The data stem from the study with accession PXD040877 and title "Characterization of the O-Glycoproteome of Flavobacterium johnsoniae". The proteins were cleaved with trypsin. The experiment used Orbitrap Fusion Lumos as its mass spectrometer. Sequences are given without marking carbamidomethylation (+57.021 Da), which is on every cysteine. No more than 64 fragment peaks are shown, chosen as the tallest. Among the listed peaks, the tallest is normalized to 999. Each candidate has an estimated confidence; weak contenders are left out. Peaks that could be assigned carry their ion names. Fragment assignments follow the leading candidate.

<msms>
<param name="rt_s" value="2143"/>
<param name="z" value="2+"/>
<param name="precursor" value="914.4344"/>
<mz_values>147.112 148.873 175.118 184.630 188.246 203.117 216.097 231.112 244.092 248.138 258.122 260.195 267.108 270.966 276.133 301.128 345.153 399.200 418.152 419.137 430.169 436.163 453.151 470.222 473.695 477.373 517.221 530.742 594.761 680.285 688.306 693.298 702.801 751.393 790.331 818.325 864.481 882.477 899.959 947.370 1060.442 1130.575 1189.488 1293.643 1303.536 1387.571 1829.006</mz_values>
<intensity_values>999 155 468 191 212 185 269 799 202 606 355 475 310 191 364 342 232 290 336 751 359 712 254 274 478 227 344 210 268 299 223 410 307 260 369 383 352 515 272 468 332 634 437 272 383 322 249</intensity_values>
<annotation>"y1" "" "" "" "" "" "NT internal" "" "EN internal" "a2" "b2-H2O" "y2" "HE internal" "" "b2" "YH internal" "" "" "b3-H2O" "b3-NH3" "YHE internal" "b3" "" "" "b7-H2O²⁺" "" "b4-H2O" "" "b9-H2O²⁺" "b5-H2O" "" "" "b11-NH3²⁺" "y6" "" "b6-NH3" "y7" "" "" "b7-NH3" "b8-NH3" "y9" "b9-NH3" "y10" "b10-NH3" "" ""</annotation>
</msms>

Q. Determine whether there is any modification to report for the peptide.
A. No modifications to list.

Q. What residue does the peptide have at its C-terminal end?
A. The residue is lysine (K).

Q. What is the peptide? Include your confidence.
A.
1. QFCVYHEIENTFIK | high, 99%

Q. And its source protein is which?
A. MerR HTH family regulatory protein (Fjoh_2373, A5FHC5), residues 11 to 24.